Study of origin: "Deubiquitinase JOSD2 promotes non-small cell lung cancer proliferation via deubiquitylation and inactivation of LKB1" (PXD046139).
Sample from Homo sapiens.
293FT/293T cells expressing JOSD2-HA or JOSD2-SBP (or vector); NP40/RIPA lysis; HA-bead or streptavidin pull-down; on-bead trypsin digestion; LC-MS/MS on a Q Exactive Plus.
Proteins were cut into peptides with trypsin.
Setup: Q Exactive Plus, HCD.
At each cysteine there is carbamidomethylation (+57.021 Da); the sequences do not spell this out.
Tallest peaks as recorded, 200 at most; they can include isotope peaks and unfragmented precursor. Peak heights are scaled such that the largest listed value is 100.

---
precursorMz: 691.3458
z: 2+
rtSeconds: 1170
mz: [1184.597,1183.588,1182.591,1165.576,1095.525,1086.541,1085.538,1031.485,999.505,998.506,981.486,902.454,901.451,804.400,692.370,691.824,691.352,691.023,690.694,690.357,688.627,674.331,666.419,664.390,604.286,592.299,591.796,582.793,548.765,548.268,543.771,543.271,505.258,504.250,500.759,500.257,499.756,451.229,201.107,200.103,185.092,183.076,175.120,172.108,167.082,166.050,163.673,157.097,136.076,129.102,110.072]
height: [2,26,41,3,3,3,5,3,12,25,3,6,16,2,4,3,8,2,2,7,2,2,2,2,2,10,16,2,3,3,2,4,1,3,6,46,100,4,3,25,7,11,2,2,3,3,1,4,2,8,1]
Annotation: 175.120 -> y1+, 604.286 -> y4+, 804.400 -> y6+, 901.451 -> y7+, 451.229 -> y7++, 998.506 -> y8+, 499.756 -> y8++, 1085.538 -> y9+, 543.271 -> y9++, 1182.591 -> y10+, 591.796 -> y10++, 200.103 -> b2+, 981.486 -> y8-NH3+, 582.793 -> y10-H2O++, 183.076 -> b2-NH3+, 172.108 -> a2+, 157.097 -> internal-PS-CO, 167.082 -> internal-PS-H2O, 185.092 -> internal-PS, 110.072 -> imm. H, 136.076 -> imm. Y, 201.107 -> b2+ isotope, 500.257 -> y8++ isotope, 500.759 -> y8++ 2nd isotope, 543.771 -> y9++ isotope, 592.299 -> y10++ isotope, 902.454 -> y7+ isotope, 999.505 -> y8+ isotope, 1086.541 -> y9+ isotope, 1183.588 -> y10+ isotope, 1184.597 -> y10+ 2nd isotope
What it could be:
  AQPSPPTVYHER (99%)
Modified residues: none | Calculated monoisotopic mass: 1380.6786 Da | Precursor error: -1.1 ppm | Cleavages seen: 7 of 11 | Protein: Josephin-2 (JOSD2, Q8TAC2) | Species: Homo sapiens | Observed mass: 1380.677 Da | Cleavage: one end was not made by the enzyme | Residues whose order the peaks leave open: A1-Q2, T7-V8, Y9-E11